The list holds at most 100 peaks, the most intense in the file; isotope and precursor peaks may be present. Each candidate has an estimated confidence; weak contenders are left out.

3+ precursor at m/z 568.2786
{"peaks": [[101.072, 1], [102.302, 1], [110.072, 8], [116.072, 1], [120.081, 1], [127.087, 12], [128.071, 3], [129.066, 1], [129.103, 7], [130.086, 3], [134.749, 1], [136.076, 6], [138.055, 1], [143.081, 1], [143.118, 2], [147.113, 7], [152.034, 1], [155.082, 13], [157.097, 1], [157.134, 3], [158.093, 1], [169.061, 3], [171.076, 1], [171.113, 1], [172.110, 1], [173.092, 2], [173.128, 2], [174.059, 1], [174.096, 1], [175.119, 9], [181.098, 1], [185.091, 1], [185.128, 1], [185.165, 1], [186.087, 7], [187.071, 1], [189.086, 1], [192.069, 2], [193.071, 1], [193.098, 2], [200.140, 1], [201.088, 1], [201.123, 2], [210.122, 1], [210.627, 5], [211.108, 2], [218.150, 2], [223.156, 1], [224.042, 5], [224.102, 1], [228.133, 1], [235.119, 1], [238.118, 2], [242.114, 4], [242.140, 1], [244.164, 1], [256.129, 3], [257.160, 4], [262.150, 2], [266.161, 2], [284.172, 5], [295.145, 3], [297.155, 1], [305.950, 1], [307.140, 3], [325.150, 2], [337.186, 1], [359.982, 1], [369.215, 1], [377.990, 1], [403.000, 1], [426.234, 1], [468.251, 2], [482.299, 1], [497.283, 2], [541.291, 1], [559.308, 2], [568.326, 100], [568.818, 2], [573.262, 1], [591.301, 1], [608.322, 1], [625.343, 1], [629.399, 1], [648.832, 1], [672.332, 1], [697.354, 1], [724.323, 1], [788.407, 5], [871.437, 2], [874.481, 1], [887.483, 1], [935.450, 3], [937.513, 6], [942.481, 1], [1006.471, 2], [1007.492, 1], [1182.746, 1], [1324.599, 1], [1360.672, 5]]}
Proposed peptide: GPTSPGSLAM(ox)YQNVHK (99%)
Molecular formula: C73H115N21O24S
Theoretical neutral mass: 1701.8145 Da
Mass error: -0.3 ppm
Intensity explained: 31%
Cleavages seen: 10 of 15
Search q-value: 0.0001
Order not shown by the fragments: G1-P2, P5-L8, N13-V14
Interpreted peaks:
  101.072 imm. Q
  110.072 imm. H
  127.087 a(2)+
  129.103 y(1)-H2O+
  130.086 y(1)-NH3+
  136.076 imm. Y
  147.113 y(1)+
  155.082 b(2)+
  224.102 int. SPG-H2O
  228.133 a(3)+
  238.118 b(3)-H2O+
  242.114 int. SPG
  256.129 b(3)+
  266.161 y(2)-H2O+
  284.172 y(2)+
  325.150 b(4)-H2O+
  426.234 int. PGSLA
  497.283 y(4)+
  608.322 y(5)-NH3+
  625.343 y(5)+
  672.332 y(12)-NH3++
  697.354 b(8)+
  788.407 y(6)+
  935.450 y(7)+
  942.481 y(8)-CH4SO+
  1006.471 y(8)+
  1360.672 y(12)+

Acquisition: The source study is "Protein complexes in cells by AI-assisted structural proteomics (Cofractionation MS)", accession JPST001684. The sample analysed here came from Bacillus subtilis subsp. subtilis str. 168. The study maps protein–protein interactions in Bacillus subtilis by combining in-cell crosslinking MS, co-fractionation MS and AlphaFold-Multimer structure prediction. In this co-fractionation dataset, lysates of cells crosslinked in vivo with DSSO and of untreated cells (three replicates each) were separated by size exclusion chromatography and fractions analysed by label-free LC-MS/MS to compare co-elution profiles. Experimental condition: strain: 168. Proteins were proteolysed with trypsin. Spectra were acquired on Q Exactive.